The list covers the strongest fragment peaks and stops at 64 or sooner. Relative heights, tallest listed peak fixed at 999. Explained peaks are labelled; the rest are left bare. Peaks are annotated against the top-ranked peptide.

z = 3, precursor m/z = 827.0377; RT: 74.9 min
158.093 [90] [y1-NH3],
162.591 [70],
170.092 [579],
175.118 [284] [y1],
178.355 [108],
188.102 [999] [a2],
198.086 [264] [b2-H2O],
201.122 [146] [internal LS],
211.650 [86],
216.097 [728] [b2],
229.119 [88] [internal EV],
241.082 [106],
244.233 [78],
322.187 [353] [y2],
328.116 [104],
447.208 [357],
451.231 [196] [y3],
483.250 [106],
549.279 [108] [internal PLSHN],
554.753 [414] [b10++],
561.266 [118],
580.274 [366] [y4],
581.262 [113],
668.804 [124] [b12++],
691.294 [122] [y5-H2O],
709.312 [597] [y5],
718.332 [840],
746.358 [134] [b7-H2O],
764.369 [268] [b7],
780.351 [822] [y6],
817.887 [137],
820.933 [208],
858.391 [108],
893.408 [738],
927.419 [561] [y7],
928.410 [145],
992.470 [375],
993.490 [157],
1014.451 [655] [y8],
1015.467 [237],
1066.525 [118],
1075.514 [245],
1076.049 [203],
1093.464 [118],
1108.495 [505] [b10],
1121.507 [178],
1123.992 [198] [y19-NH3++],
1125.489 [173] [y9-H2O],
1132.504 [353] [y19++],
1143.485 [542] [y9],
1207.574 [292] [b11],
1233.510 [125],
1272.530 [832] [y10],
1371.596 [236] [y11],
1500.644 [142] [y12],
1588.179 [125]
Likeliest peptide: [+57.0215]-SAPLSHNSQEVEESFAEEEFR
Confidence: more likely than not, 65%
Alternative assignments: none in contention

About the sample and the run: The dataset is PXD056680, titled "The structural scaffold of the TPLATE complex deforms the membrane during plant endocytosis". Origin (species): Arabidopsis thaliana. Purified TPLATE complex crosslinked with DSSO in solution, reduced, alkylated, Trypsin/LysC digested; nanoLC on 50 cm μPAC C18 column, Orbitrap Fusion Lumos data-dependent acquisition with stepped HCD. Digest: trypsin.